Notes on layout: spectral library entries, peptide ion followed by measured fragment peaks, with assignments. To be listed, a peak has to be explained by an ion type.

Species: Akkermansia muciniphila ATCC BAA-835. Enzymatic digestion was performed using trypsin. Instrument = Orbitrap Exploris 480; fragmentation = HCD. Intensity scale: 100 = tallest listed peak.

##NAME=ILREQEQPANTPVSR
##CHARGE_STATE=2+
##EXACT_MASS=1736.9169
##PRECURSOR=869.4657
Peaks
1563.7941 / 10 <b14>, 1494.7472 / 15 <y13-NH3>, 1280.6610 / 33 <b11>, 1226.6260 / 18 <y11>, 1179.6127 / 11 <b10>
1098.5682 / 12 <y10>, 1065.5852 / 12 <b9>, 969.5123 / 55 <y9>, 897.4774 / 40 <b7>, 860.9515 / 100 <p-NH3^2>
860.4576 / 67 <p-H2O^2>, 841.4523 / 62 <y8>, 812.9337 / 7 <y14^2>, 769.4222 / 66 <b6>, 756.3898 / 11 <y13^2>
747.8729 / 15 <y13-NH3^2>, 623.3447 / 7 <b5-NH3>, 559.3212 / 12 <y5>, 512.3223 / 15 <b4>, 458.2711 / 33 <y4>
441.2479 / 24 <y4-NH3>, 383.2769 / 17 <b3>, 245.1249 / 8 <y2-NH3>, 199.1806 / 8 <a2>, 175.1188 / 35 <y1>
Assignment confidence: very strong

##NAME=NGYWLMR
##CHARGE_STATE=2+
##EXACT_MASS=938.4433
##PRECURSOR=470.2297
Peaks
825.4065 / 22 <y6>, 768.3854 / 24 <y5>, 751.3593 / 1 <y5-NH3>, 605.3220 / 100 <y4>, 588.2924 / 4 <y4-NH3>
521.2167 / 1 <b4>, 504.1866 / 2 <b4-NH3>, 461.2198 / 3 <p-H2O^2>, 419.2431 / 45 <y3>, 407.1704 / 1 <internal-GYW>
402.2159 / 2 <y3-NH3>, 384.6966 / 2 <y5^2>, 350.1501 / 2 <internal-YW>, 335.1346 / 16 <b3>, 322.1531 / 2 <internal-YW-CO>
318.1078 / 4 <b3-NH3>, 317.1248 / 3 <b3-H2O>, 306.1591 / 16 <y2>, 303.1650 / 2 <y4^2>, 300.1700 / 2 <internal-WL>
294.6516 / 6 <y4-NH3^2>, 289.1315 / 5 <y2-NH3>, 272.1754 / 2 <internal-WL-CO>, 175.1188 / 14 <y1>, 172.0715 / 20 <b2>
159.0915 / 19 <W immonium>, 158.0925 / 2 <y1-NH3>, 155.0453 / 2 <b2-NH3>, 144.0765 / 10 <a2>, 136.0754 / 33 <Y immonium>
104.0528 / 1 <M immonium>
Assignment confidence: strong
Competing matches: NGYWIMR [very weak]